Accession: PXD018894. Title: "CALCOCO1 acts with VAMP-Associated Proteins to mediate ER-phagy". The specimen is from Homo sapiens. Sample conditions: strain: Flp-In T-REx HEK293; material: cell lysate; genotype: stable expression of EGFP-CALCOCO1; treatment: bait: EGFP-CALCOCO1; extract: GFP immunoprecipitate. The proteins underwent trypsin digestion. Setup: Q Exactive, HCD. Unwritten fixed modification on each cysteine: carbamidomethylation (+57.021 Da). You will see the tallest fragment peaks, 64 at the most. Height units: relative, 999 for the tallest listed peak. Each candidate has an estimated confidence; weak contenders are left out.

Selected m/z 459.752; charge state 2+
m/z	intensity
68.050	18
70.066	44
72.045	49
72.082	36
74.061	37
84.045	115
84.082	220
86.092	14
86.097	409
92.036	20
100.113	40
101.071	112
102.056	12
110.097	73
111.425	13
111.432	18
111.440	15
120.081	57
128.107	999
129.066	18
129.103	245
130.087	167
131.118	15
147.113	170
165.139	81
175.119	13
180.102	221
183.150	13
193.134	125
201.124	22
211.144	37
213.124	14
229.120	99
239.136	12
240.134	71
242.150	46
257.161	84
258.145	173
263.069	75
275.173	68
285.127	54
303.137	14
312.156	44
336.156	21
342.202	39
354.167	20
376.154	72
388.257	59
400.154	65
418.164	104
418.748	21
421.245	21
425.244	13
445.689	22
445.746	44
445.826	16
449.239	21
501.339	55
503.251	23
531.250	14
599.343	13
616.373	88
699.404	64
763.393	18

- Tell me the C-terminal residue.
  Lysine (K).

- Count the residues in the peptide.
  Residues: 7.

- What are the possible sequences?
  1. [+42.0106]-LM[+15.9949]DLLQK (confidence 90%)

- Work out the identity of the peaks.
  128.107 is a1; 86.097 is imm. L/I; 129.103 is y1-18; 84.082 is imm. K-17; 258.145 is y2-17; 147.113 is y1; 130.087 is y1-17; 84.045 is imm. Q-17; 101.071 is imm. Q; 418.164 is b3; 229.120 is int. DL; 616.373 is y5; 257.161 is y2-18; 263.069 is int. M[+15.9949]D; 376.154 is int. M[+15.9949]DL; 275.173 is y2; 400.154 is b3-18; 699.404 is y6-64; 388.257 is y3; 501.339 is y4; 285.127 is b2-18; 242.150 is int. LQ; 342.202 is int. DLL; 503.251 is a4; 201.124 is int. DL-28; 354.167 is b3-64; 763.393 is y6; 303.137 is b2; 531.250 is b4; 599.343 is y5-17